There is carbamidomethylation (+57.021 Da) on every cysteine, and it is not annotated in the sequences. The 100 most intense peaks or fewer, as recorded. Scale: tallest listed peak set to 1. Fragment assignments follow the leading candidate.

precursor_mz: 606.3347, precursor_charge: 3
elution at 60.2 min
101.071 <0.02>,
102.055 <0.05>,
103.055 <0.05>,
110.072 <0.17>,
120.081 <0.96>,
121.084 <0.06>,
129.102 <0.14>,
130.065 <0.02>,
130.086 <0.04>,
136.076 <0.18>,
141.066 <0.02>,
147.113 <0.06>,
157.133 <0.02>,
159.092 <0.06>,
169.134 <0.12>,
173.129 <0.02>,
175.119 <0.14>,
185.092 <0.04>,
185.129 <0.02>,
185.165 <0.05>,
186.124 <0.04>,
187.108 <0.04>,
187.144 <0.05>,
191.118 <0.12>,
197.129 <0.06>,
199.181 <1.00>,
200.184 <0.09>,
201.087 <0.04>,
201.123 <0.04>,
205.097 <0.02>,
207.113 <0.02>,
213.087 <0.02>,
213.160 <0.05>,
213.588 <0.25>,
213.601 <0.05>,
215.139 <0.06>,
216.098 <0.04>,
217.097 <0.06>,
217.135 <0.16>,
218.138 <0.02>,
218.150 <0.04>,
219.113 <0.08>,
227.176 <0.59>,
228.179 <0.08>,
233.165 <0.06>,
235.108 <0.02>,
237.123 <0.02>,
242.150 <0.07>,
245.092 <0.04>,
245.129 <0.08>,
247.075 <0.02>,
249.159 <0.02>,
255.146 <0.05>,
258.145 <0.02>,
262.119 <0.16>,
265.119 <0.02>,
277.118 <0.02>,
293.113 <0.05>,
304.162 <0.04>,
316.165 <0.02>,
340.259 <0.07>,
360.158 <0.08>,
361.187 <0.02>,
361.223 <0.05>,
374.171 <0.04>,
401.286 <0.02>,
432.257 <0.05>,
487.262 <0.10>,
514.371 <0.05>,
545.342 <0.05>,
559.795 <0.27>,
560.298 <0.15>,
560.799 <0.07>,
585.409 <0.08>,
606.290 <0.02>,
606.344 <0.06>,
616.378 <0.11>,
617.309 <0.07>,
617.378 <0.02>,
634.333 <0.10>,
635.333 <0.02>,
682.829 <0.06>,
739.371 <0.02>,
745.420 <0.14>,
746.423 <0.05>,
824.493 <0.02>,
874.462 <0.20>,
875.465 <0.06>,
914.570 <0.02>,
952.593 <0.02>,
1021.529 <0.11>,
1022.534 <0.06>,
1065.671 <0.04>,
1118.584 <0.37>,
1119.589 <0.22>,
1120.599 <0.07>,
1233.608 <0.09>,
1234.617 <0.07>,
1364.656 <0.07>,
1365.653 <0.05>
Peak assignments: y(1)+ +R 175.119 | y(2)+ +E 304.162 | y(3)+ +K 432.257 | y(4)+ +L 545.342 | y(5)+ +A 616.378 | y(6)+ +E 745.420 | y(7)+ +E 874.462 | y(8)+ +F 1021.529 | y(9)+ +P 1118.584 | y(9)++ 559.795 | y(10)+ +D 1233.608 | y(10)++ 617.309 | y(11)+ +M 1364.656 | y(11)++ 682.829 | y(12)++ +L 739.371 | b(2)+ +LI 227.176 | b(3)+ +I 340.259 | a(2)+ 199.181 | internal AL-CO 157.133 | internal DP-CO 185.092 | internal AL 185.129 | internal EA 201.087 | internal DP 213.087 | internal PF-CO 217.135 | internal PF 245.129 | internal MD 247.075 | internal KE 258.145 | internal FE 277.118 | internal LMD 360.158 | internal PFE 374.171 | imm E 102.055 | imm F 120.081 | imm F M+1 121.084 | a(2)+ M+1 200.184 | internal PF-CO M+1 218.138 | b(2)+ M+1 228.179 | y(9)++ M+1 560.298 | y(9)++ M+2 560.799 | y(5)+ M+1 617.378 | y(6)+ M+1 746.423 | y(7)+ M+1 875.465 | y(8)+ M+1 1022.534 | y(9)+ M+1 1119.589 | y(9)+ M+2 1120.599 | y(10)+ M+1 1234.617 | y(11)+ M+1 1365.653
First choice: LIILMDPFEEALKER
Estimated confidence: almost certain
PTMs: none; Molecular formula: C83H137N19O24S; Mass error: +1.0 ppm; Share of listed intensity explained: 66%; Cleavages seen: 13 of 14; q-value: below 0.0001; From protein: Long-chain-fatty-acid--CoA ligase 6 (ACSL6, Q9UKU0); Measured neutral mass: 1815.982 Da; Order taken from the database: none

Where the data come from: Enzymatic digestion was performed using trypsin. Fragmentation | HCD.